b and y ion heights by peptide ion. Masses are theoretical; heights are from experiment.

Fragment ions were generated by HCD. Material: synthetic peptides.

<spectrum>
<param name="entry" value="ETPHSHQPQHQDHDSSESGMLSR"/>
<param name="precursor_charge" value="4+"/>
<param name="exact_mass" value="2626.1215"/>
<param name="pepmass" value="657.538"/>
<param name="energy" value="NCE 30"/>
<data>
  <pt mz="175.119" rel_int="118" assignment="y1"/>
  <pt mz="231.098" rel_int="173" assignment="b2"/>
  <pt mz="262.151" rel_int="160" assignment="y2"/>
  <pt mz="375.235" rel_int="262" assignment="y3"/>
  <pt mz="409.183" rel_int="114" assignment="b7²⁺"/>
  <pt mz="506.276" rel_int="143" assignment="y4"/>
  <pt mz="558.905" rel_int="60" assignment="b14³⁺"/>
  <pt mz="563.297" rel_int="539" assignment="y5"/>
  <pt mz="603.264" rel_int="95" assignment="y11²⁺"/>
  <pt mz="604.264" rel_int="324" assignment="y16³⁺"/>
  <pt mz="650.329" rel_int="999" assignment="y6"/>
  <pt mz="689.300" rel_int="96" assignment="b6"/>
  <pt mz="721.647" rel_int="243" assignment="y19³⁺"/>
  <pt mz="767.333" rel_int="179" assignment="y20³⁺"/>
  <pt mz="779.372" rel_int="201" assignment="y7"/>
  <pt mz="793.337" rel_int="276" assignment="y14²⁺"/>
  <pt mz="799.684" rel_int="754" assignment="y21³⁺"/>
  <pt mz="817.359" rel_int="145" assignment="b7"/>
  <pt mz="866.404" rel_int="338" assignment="y8"/>
  <pt mz="905.892" rel_int="393" assignment="y16²⁺"/>
  <pt mz="953.436" rel_int="275" assignment="y9"/>
</data>
</spectrum>

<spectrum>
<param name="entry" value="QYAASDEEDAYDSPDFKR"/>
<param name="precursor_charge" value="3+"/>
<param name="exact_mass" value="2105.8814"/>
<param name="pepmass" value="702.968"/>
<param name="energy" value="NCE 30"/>
<data>
  <pt mz="175.119" rel_int="339" assignment="y1"/>
  <pt mz="292.129" rel_int="779" assignment="b2"/>
  <pt mz="331.685" rel_int="114" assignment="y5²⁺"/>
  <pt mz="363.166" rel_int="256" assignment="b3"/>
  <pt mz="375.201" rel_int="107" assignment="y6²⁺"/>
  <pt mz="434.203" rel_int="107" assignment="b4"/>
  <pt mz="450.282" rel_int="200" assignment="y3"/>
  <pt mz="662.362" rel_int="337" assignment="y5"/>
  <pt mz="671.799" rel_int="324" assignment="y11²⁺"/>
  <pt mz="736.320" rel_int="142" assignment="y12²⁺"/>
  <pt mz="749.394" rel_int="628" assignment="y6"/>
  <pt mz="793.834" rel_int="311" assignment="y13²⁺"/>
  <pt mz="837.350" rel_int="842" assignment="y14²⁺"/>
  <pt mz="864.421" rel_int="661" assignment="y7"/>
  <pt mz="872.868" rel_int="999" assignment="y15²⁺"/>
  <pt mz="908.387" rel_int="834" assignment="y16²⁺"/>
  <pt mz="1027.484" rel_int="421" assignment="y8"/>
  <pt mz="1098.521" rel_int="291" assignment="y9"/>
  <pt mz="1213.548" rel_int="292" assignment="y10"/>
  <pt mz="1342.591" rel_int="177" assignment="y11"/>
</data>
</spectrum>

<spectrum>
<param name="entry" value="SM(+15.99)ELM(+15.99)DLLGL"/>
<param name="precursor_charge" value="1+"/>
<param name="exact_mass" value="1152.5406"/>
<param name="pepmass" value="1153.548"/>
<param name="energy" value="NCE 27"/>
<data>
  <pt mz="235.075" rel_int="57" assignment="b2"/>
  <pt mz="364.117" rel_int="98" assignment="b3"/>
  <pt mz="477.201" rel_int="238" assignment="b4"/>
  <pt mz="624.237" rel_int="221" assignment="b5"/>
  <pt mz="677.354" rel_int="100" assignment="y6"/>
  <pt mz="739.264" rel_int="438" assignment="b6"/>
  <pt mz="790.438" rel_int="41" assignment="y7"/>
  <pt mz="852.348" rel_int="999" assignment="b7"/>
  <pt mz="965.432" rel_int="887" assignment="b8"/>
  <pt mz="1022.453" rel_int="262" assignment="b9"/>
</data>
</spectrum>

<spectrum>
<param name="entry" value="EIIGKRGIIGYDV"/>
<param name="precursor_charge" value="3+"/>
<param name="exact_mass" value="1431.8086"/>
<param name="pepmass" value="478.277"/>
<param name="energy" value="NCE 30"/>
<data>
  <pt mz="118.086" rel_int="822" assignment="y1"/>
  <pt mz="233.113" rel_int="418" assignment="y2"/>
  <pt mz="243.134" rel_int="354" assignment="b2"/>
  <pt mz="356.218" rel_int="19" assignment="b3"/>
  <pt mz="413.239" rel_int="87" assignment="b4"/>
  <pt mz="434.274" rel_int="17" assignment="b8²⁺"/>
  <pt mz="490.816" rel_int="24" assignment="b9²⁺"/>
  <pt mz="519.327" rel_int="46" assignment="b10²⁺"/>
  <pt mz="539.306" rel_int="30" assignment="y10²⁺"/>
  <pt mz="541.334" rel_int="14" assignment="b5"/>
  <pt mz="595.848" rel_int="70" assignment="y11²⁺"/>
  <pt mz="600.859" rel_int="49" assignment="b11²⁺"/>
  <pt mz="658.372" rel_int="999" assignment="b12²⁺"/>
  <pt mz="697.436" rel_int="11" assignment="b6"/>
  <pt mz="754.457" rel_int="12" assignment="b7"/>
  <pt mz="867.541" rel_int="54" assignment="b8"/>
  <pt mz="980.625" rel_int="16" assignment="b9"/>
  <pt mz="1037.647" rel_int="23" assignment="b10"/>
</data>
</spectrum>

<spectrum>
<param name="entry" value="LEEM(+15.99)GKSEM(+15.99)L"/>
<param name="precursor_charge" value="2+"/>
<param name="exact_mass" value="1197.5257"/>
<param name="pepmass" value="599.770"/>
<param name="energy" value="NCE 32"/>
<data>
  <pt mz="132.102" rel_int="113" assignment="y1"/>
  <pt mz="243.134" rel_int="999" assignment="b2"/>
  <pt mz="279.137" rel_int="213" assignment="y2"/>
  <pt mz="372.177" rel_int="205" assignment="b3"/>
  <pt mz="414.186" rel_int="34" assignment="y7²⁺"/>
  <pt mz="460.705" rel_int="42" assignment="b8²⁺"/>
  <pt mz="478.707" rel_int="41" assignment="y8²⁺"/>
  <pt mz="495.212" rel_int="53" assignment="y4"/>
  <pt mz="519.212" rel_int="71" assignment="b4"/>
  <pt mz="534.223" rel_int="57" assignment="b9²⁺"/>
  <pt mz="543.228" rel_int="23" assignment="y9²⁺"/>
  <pt mz="576.233" rel_int="15" assignment="b5"/>
  <pt mz="623.307" rel_int="72" assignment="y5"/>
  <pt mz="680.328" rel_int="556" assignment="y6"/>
  <pt mz="704.328" rel_int="30" assignment="b6"/>
  <pt mz="791.360" rel_int="40" assignment="b7"/>
  <pt mz="827.364" rel_int="317" assignment="y7"/>
  <pt mz="920.403" rel_int="127" assignment="b8"/>
  <pt mz="956.406" rel_int="437" assignment="y8"/>
  <pt mz="1067.438" rel_int="112" assignment="b9"/>
  <pt mz="1085.449" rel_int="178" assignment="y9"/>
</data>
</spectrum>

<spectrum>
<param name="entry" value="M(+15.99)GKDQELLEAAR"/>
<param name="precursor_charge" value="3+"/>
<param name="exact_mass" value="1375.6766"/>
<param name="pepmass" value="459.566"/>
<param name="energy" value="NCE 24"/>
<data>
  <pt mz="167.083" rel_int="6" assignment="b3²⁺"/>
  <pt mz="175.119" rel_int="82" assignment="y1"/>
  <pt mz="246.156" rel_int="57" assignment="y2"/>
  <pt mz="280.164" rel_int="142" assignment="y5²⁺"/>
  <pt mz="288.626" rel_int="22" assignment="b5²⁺"/>
  <pt mz="317.193" rel_int="315" assignment="y3"/>
  <pt mz="333.159" rel_int="8" assignment="b3"/>
  <pt mz="336.706" rel_int="40" assignment="y6²⁺"/>
  <pt mz="353.147" rel_int="218" assignment="b6²⁺"/>
  <pt mz="409.689" rel_int="273" assignment="b7²⁺"/>
  <pt mz="446.236" rel_int="999" assignment="y4"/>
  <pt mz="466.231" rel_int="39" assignment="b8²⁺"/>
  <pt mz="530.753" rel_int="22" assignment="b9²⁺"/>
  <pt mz="559.320" rel_int="917" assignment="y5"/>
  <pt mz="586.817" rel_int="38" assignment="y10²⁺"/>
  <pt mz="615.328" rel_int="55" assignment="y11²⁺"/>
  <pt mz="672.404" rel_int="161" assignment="y6"/>
  <pt mz="705.287" rel_int="531" assignment="b6"/>
  <pt mz="818.371" rel_int="329" assignment="b7"/>
  <pt mz="931.455" rel_int="25" assignment="b8"/>
</data>
</spectrum>

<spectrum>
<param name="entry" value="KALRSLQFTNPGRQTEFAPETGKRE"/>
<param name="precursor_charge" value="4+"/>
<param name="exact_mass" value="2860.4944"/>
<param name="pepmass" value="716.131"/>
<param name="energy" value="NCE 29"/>
<data>
  <pt mz="148.060" rel_int="82" assignment="y1"/>
  <pt mz="295.666" rel_int="53" assignment="y5²⁺"/>
  <pt mz="304.162" rel_int="14" assignment="y2"/>
  <pt mz="335.224" rel_int="17" assignment="b6²⁺"/>
  <pt mz="360.188" rel_int="17" assignment="y6²⁺"/>
  <pt mz="399.253" rel_int="82" assignment="b7²⁺"/>
  <pt mz="408.714" rel_int="999" assignment="y7²⁺"/>
  <pt mz="432.257" rel_int="17" assignment="y3"/>
  <pt mz="444.233" rel_int="154" assignment="y8²⁺"/>
  <pt mz="469.325" rel_int="11" assignment="b4"/>
  <pt mz="472.787" rel_int="85" assignment="b8²⁺"/>
  <pt mz="489.278" rel_int="111" assignment="y4"/>
  <pt mz="517.767" rel_int="28" assignment="y9²⁺"/>
  <pt mz="523.311" rel_int="107" assignment="b9²⁺"/>
  <pt mz="566.985" rel_int="23" assignment="b15³⁺"/>
  <pt mz="568.288" rel_int="29" assignment="y15³⁺"/>
  <pt mz="580.333" rel_int="136" assignment="b10²⁺"/>
  <pt mz="590.326" rel_int="311" assignment="y5"/>
  <pt mz="606.303" rel_int="21" assignment="y16³⁺"/>
  <pt mz="609.999" rel_int="192" assignment="b16³⁺"/>
  <pt mz="659.022" rel_int="119" assignment="b17³⁺"/>
  <pt mz="682.701" rel_int="98" assignment="b18³⁺"/>
  <pt mz="719.368" rel_int="189" assignment="y6"/>
  <pt mz="797.499" rel_int="54" assignment="b7"/>
  <pt mz="798.400" rel_int="15" assignment="y21³⁺"/>
  <pt mz="803.403" rel_int="17" assignment="y14²⁺"/>
  <pt mz="816.421" rel_int="865" assignment="y7"/>
  <pt mz="849.974" rel_int="20" assignment="b15²⁺"/>
  <pt mz="851.929" rel_int="359" assignment="y15²⁺"/>
  <pt mz="887.458" rel_int="136" assignment="y8"/>
  <pt mz="888.128" rel_int="68" assignment="y23³⁺"/>
  <pt mz="908.950" rel_int="170" assignment="y16²⁺"/>
  <pt mz="911.807" rel_int="136" assignment="y24³⁺"/>
  <pt mz="914.495" rel_int="473" assignment="b16²⁺"/>
  <pt mz="959.474" rel_int="137" assignment="y17²⁺"/>
  <pt mz="988.029" rel_int="270" assignment="b17²⁺"/>
  <pt mz="1023.548" rel_int="462" assignment="b18²⁺"/>
  <pt mz="1033.009" rel_int="51" assignment="y18²⁺"/>
  <pt mz="1034.526" rel_int="53" assignment="y9"/>
  <pt mz="1136.595" rel_int="23" assignment="b20²⁺"/>
  <pt mz="1159.658" rel_int="27" assignment="b10"/>
</data>
</spectrum>

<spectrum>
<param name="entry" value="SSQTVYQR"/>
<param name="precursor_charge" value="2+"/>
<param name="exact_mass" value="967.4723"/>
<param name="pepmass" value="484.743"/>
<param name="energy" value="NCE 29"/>
<data>
  <pt mz="175.071" rel_int="310" assignment="b2"/>
  <pt mz="175.119" rel_int="435" assignment="y1"/>
  <pt mz="303.178" rel_int="179" assignment="y2"/>
  <pt mz="397.711" rel_int="57" assignment="y6²⁺"/>
  <pt mz="466.241" rel_int="973" assignment="y3"/>
  <pt mz="565.309" rel_int="499" assignment="y4"/>
  <pt mz="666.357" rel_int="999" assignment="y5"/>
  <pt mz="794.416" rel_int="382" assignment="y6"/>
</data>
</spectrum>

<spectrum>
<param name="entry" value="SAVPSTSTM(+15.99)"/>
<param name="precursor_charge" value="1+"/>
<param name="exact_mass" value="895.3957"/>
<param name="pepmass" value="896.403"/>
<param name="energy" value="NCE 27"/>
<data>
  <pt mz="159.076" rel_int="5" assignment="b2"/>
  <pt mz="166.053" rel_int="19" assignment="y1"/>
  <pt mz="258.145" rel_int="20" assignment="b3"/>
  <pt mz="267.101" rel_int="42" assignment="y2"/>
  <pt mz="354.133" rel_int="34" assignment="y3"/>
  <pt mz="355.198" rel_int="12" assignment="b4"/>
  <pt mz="442.230" rel_int="4" assignment="b5"/>
  <pt mz="455.181" rel_int="55" assignment="y4"/>
  <pt mz="542.213" rel_int="12" assignment="y5"/>
  <pt mz="543.277" rel_int="28" assignment="b6"/>
  <pt mz="630.309" rel_int="30" assignment="b7"/>
  <pt mz="639.265" rel_int="999" assignment="y6"/>
  <pt mz="731.357" rel_int="15" assignment="b8"/>
  <pt mz="738.334" rel_int="77" assignment="y7"/>
</data>
</spectrum>

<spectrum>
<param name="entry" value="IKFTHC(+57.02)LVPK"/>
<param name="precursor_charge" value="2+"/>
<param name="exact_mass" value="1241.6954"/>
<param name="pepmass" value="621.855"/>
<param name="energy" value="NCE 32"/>
<data>
  <pt mz="147.113" rel_int="161" assignment="y1"/>
  <pt mz="242.186" rel_int="132" assignment="b2"/>
  <pt mz="244.166" rel_int="999" assignment="y2"/>
  <pt mz="343.234" rel_int="66" assignment="y3"/>
  <pt mz="377.207" rel_int="34" assignment="y6²⁺"/>
  <pt mz="389.255" rel_int="70" assignment="b3"/>
  <pt mz="394.200" rel_int="28" assignment="b6²⁺"/>
  <pt mz="427.731" rel_int="16" assignment="y7²⁺"/>
  <pt mz="450.742" rel_int="36" assignment="b7²⁺"/>
  <pt mz="456.318" rel_int="15" assignment="y4"/>
  <pt mz="490.302" rel_int="9" assignment="b4"/>
  <pt mz="500.276" rel_int="39" assignment="b8²⁺"/>
  <pt mz="501.266" rel_int="102" assignment="y8²⁺"/>
  <pt mz="565.313" rel_int="199" assignment="y9²⁺"/>
  <pt mz="616.349" rel_int="59" assignment="y5"/>
  <pt mz="627.361" rel_int="28" assignment="b5"/>
  <pt mz="753.408" rel_int="82" assignment="y6"/>
  <pt mz="787.392" rel_int="44" assignment="b6"/>
  <pt mz="854.455" rel_int="110" assignment="y7"/>
  <pt mz="900.476" rel_int="80" assignment="b7"/>
  <pt mz="999.544" rel_int="375" assignment="b8"/>
  <pt mz="1001.524" rel_int="309" assignment="y8"/>
</data>
</spectrum>

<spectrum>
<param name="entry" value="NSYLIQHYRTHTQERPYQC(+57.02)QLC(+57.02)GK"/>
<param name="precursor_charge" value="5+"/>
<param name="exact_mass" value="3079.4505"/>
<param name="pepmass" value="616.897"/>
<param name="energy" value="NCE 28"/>
<data>
  <pt mz="147.113" rel_int="43" assignment="y1"/>
  <pt mz="202.082" rel_int="350" assignment="b2"/>
  <pt mz="204.134" rel_int="77" assignment="y2"/>
  <pt mz="364.165" rel_int="114" assignment="y3"/>
  <pt mz="365.146" rel_int="127" assignment="b3"/>
  <pt mz="477.249" rel_int="133" assignment="y4"/>
  <pt mz="556.592" rel_int="56" assignment="y13³⁺"/>
  <pt mz="591.289" rel_int="96" assignment="b14³⁺"/>
  <pt mz="602.279" rel_int="489" assignment="y14³⁺"/>
  <pt mz="605.308" rel_int="220" assignment="y5"/>
  <pt mz="643.322" rel_int="72" assignment="b15³⁺"/>
  <pt mz="719.832" rel_int="88" assignment="y11²⁺"/>
  <pt mz="742.349" rel_int="999" assignment="y17³⁺"/>
  <pt mz="765.338" rel_int="51" assignment="y6"/>
  <pt mz="783.861" rel_int="66" assignment="y12²⁺"/>
  <pt mz="788.036" rel_int="274" assignment="y18³⁺"/>
  <pt mz="830.722" rel_int="271" assignment="y19³⁺"/>
  <pt mz="834.385" rel_int="110" assignment="y13²⁺"/>
  <pt mz="868.417" rel_int="229" assignment="y20³⁺"/>
  <pt mz="868.744" rel_int="243" assignment="b20³⁺"/>
  <pt mz="906.111" rel_int="48" assignment="y21³⁺"/>
  <pt mz="906.438" rel_int="96" assignment="b21³⁺"/>
</data>
</spectrum>

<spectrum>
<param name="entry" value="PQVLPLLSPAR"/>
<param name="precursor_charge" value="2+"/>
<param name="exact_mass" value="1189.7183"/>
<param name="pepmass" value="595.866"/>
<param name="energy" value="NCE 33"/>
<data>
  <pt mz="175.119" rel_int="73" assignment="y1"/>
  <pt mz="226.119" rel_int="746" assignment="b2"/>
  <pt mz="246.156" rel_int="10" assignment="y2"/>
  <pt mz="272.166" rel_int="10" assignment="y5²⁺"/>
  <pt mz="325.187" rel_int="819" assignment="b3"/>
  <pt mz="343.209" rel_int="26" assignment="y3"/>
  <pt mz="377.235" rel_int="37" assignment="y7²⁺"/>
  <pt mz="430.241" rel_int="65" assignment="y4"/>
  <pt mz="433.777" rel_int="14" assignment="y8²⁺"/>
  <pt mz="438.271" rel_int="217" assignment="b4"/>
  <pt mz="535.324" rel_int="15" assignment="b5"/>
  <pt mz="543.325" rel_int="56" assignment="y5"/>
  <pt mz="648.408" rel_int="7" assignment="b6"/>
  <pt mz="656.409" rel_int="38" assignment="y6"/>
  <pt mz="753.462" rel_int="999" assignment="y7"/>
  <pt mz="866.546" rel_int="291" assignment="y8"/>
  <pt mz="965.614" rel_int="314" assignment="y9"/>
  <pt mz="1093.673" rel_int="36" assignment="y10"/>
</data>
</spectrum>

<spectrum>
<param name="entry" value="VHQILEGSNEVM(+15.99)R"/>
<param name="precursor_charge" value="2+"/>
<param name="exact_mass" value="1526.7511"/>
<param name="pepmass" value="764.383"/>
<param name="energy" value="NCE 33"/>
<data>
  <pt mz="175.119" rel_int="51" assignment="y1"/>
  <pt mz="237.135" rel_int="999" assignment="b2"/>
  <pt mz="322.154" rel_int="18" assignment="y2"/>
  <pt mz="365.193" rel_int="692" assignment="b3"/>
  <pt mz="421.223" rel_int="27" assignment="y3"/>
  <pt mz="469.206" rel_int="2" assignment="y8²⁺"/>
  <pt mz="478.277" rel_int="181" assignment="b4"/>
  <pt mz="550.265" rel_int="10" assignment="y4"/>
  <pt mz="554.275" rel_int="3" assignment="b10²⁺"/>
  <pt mz="591.361" rel_int="71" assignment="b5"/>
  <pt mz="646.319" rel_int="9" assignment="y11²⁺"/>
  <pt mz="664.308" rel_int="16" assignment="y5"/>
  <pt mz="714.849" rel_int="174" assignment="y12²⁺"/>
  <pt mz="720.404" rel_int="50" assignment="b6"/>
  <pt mz="751.340" rel_int="28" assignment="y6"/>
  <pt mz="777.425" rel_int="9" assignment="b7"/>
  <pt mz="808.362" rel_int="171" assignment="y7"/>
  <pt mz="864.457" rel_int="3" assignment="b8"/>
  <pt mz="937.404" rel_int="144" assignment="y8"/>
  <pt mz="978.500" rel_int="3" assignment="b9"/>
  <pt mz="1050.488" rel_int="216" assignment="y9"/>
  <pt mz="1107.543" rel_int="10" assignment="b10"/>
  <pt mz="1163.573" rel_int="170" assignment="y10"/>
  <pt mz="1206.611" rel_int="5" assignment="b11"/>
  <pt mz="1291.631" rel_int="195" assignment="y11"/>
</data>
</spectrum>